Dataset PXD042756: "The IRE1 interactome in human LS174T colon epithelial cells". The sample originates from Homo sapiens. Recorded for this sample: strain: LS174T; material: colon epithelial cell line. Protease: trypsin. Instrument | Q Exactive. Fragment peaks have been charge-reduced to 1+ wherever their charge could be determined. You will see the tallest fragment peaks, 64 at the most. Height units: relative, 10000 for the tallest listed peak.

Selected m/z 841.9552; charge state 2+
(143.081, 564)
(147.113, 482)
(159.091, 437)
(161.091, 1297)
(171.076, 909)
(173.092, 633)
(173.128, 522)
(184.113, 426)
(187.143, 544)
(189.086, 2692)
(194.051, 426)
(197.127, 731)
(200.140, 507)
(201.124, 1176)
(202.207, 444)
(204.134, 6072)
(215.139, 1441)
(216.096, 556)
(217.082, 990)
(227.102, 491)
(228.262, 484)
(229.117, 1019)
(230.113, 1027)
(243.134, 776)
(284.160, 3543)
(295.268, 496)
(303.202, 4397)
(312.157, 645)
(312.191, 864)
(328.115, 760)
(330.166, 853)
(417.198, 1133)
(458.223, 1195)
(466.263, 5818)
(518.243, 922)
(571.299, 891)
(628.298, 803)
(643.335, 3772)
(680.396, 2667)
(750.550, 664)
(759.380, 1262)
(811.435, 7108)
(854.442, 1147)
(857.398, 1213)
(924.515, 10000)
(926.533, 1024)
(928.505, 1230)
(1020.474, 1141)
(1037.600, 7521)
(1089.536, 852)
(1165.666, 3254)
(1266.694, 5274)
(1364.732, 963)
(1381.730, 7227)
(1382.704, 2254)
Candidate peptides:
#1 STLDTQLLMTLYVGK [99%]
Modifications: none
Formula: C75H127N17O24S
Explained intensity: 79%
Bonds covered: 12 of 14
Protein's organism: Homo sapiens
Measured neutral mass: 1681.896 Da
Peptide ends: one end was not made by the enzyme
Fragment matches:
- 147.113: y1
- 204.134: y2
- 303.202: y3
- 466.263: y4
- 680.396: y6
- 811.435: y7
- 924.515: y8
- 1037.600: y9
- 1165.666: y10
- 1266.694: y11
- 1381.730: y12
- 189.086: b2
- 417.198: b4
- 518.243: b5
- 759.380: b7
- 1364.732: y12-NH3
- 171.076: b2-H2O
- 284.160: b3-H2O
- 628.298: b6-H2O
- 161.091: a2
- 187.143: int. TL-CO
- 197.127: int. TL-H2O
- 201.124: int. LD-CO
- 215.139: int. TL
- 217.082: int. DT
- 229.117: int. LD
- 230.113: int. TQ
- 312.157: int. TLD-H2O
- 330.166: int. TLD
- 458.223: int. LDTQ